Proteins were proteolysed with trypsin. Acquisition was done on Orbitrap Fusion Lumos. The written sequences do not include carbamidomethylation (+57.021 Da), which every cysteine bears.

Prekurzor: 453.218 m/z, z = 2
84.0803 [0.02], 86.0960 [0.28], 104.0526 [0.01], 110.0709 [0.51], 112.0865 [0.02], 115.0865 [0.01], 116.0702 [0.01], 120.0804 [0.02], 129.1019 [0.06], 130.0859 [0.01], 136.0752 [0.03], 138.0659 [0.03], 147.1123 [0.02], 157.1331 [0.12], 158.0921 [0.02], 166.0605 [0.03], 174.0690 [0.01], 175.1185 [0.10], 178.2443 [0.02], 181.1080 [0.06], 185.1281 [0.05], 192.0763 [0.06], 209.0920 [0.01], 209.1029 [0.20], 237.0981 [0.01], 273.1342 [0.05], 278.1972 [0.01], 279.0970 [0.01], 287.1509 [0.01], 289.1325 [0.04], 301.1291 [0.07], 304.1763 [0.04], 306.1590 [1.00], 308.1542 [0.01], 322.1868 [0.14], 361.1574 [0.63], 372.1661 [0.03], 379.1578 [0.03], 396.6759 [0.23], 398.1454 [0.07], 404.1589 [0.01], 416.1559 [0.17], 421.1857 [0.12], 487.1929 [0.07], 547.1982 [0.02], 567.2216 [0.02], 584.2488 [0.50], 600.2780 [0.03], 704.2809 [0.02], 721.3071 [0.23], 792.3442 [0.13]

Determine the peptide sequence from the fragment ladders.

The precursor at m/z 453.218 with charge 2+ has a neutral mass of 904.421 Da.

From a start of water plus a proton (19.018), the y ions read from the C-terminal end:
y1 175.1185: +156.1007 = R
y2 306.1590: +131.0405 = M
y3 421.1857: +115.0267 = D
y4 584.2488: +163.0631 = Y
y5 721.3071: +137.0583 = H
y6 792.3442: +71.0371 = A
Going from the last y ion to the whole peptide (MH+): 113.08 = L/I

b fragments, read from the N-terminus, starting with one proton (1.007):
b2 185.1281: +184.1208 = a gap (could be A + L/I, in either order)
b3 322.1868: +137.0587 = H
b5 600.2780: +278.0912 = a gap (could be D + Y, or F + M, or M + M(+15.99), in either order)
Taking water and the last b ion from MH+ leaves 287.14 = a gap (could be M + R, or T + W, in either order)

Sequence matched: IAHYDMR (theoretical mass 904.423 Da). The masses do not tell L from I, so that choice is not read from the ladders.

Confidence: 0.99
Annotation: y1+ = 175.1185; y2+ = 306.1590; y3+ = 421.1857; y4+ = 584.2488; y5+ = 721.3071; y5++ = 361.1574; y6+ = 792.3442; y6++ = 396.6759; b2+ = 185.1281; b3+ = 322.1868; b5+ = 600.2780; y1-NH3+ = 158.0921; y2-NH3+ = 289.1325; y3-NH3+ = 404.1589; y4-NH3+ = 567.2216; y5-NH3+ = 704.2809; b3-H2O+ = 304.1763; a2+ = 157.1331; AH-CO internal = 181.1080; AH internal = 209.1029; HY-CO internal = 273.1342; YD internal = 279.0970; HY internal = 301.1291; AHY internal = 372.1661; HYD internal = 416.1559; AHYD internal = 487.1929; HYDM internal = 547.1982; immonium L/I = 86.0960; immonium M = 104.0526; immonium H = 110.0709; immonium R-NH3 = 112.0865; immonium Y = 136.0752